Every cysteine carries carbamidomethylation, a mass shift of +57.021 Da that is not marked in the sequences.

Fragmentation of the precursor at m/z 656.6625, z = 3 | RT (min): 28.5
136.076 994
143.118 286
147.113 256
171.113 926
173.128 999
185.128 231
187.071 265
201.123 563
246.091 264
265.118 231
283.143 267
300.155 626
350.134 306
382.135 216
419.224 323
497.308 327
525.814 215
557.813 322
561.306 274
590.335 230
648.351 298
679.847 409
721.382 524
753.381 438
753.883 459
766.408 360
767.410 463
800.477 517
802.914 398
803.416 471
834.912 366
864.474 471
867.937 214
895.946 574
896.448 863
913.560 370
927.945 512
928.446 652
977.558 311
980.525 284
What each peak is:
y1 +K	147.113
y5	561.306
y11²⁺	679.847
y12²⁺ +F	753.381
y13²⁺ +Y	834.912
y15²⁺ +GE	927.945
b2 +LG	171.113
b3 +E	300.155
b8	980.525
y5-CH4SO	497.308
y12-CH4SO²⁺	721.382
y13-CH4SO²⁺	802.914
y15-CH4SO²⁺	895.946
a2	143.118
int(GEY)	350.134
imm Y	136.076
y12²⁺ isotope	753.883
y13-CH4SO²⁺ isotope	803.416
y15-CH4SO²⁺ isotope	896.448
y15²⁺ isotope	928.446
Best candidate: LGEYFKKNIFEPLGM[Oxidation]K plus a potassium ion in place of a proton (+37.956 Da), site not determined, probability 0.90
Protein match: Beta-lactamase (Cst_c17230, L7VT47)
Protein positions: 183-198

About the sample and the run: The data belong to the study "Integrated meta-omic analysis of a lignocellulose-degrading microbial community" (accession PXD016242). Recorded for this sample: organism: SEM1b microbial consortium (Ruminiclostridium thermocellum, Coprothermobacter proteolyticus, Methanothermobacter thermautotrophicus and others); material: cells from culture; medium: spruce cellulose medium; time: 13 h. The sample was digested using trypsin. Precursors were fragmented using HCD; instrument: Q Exactive.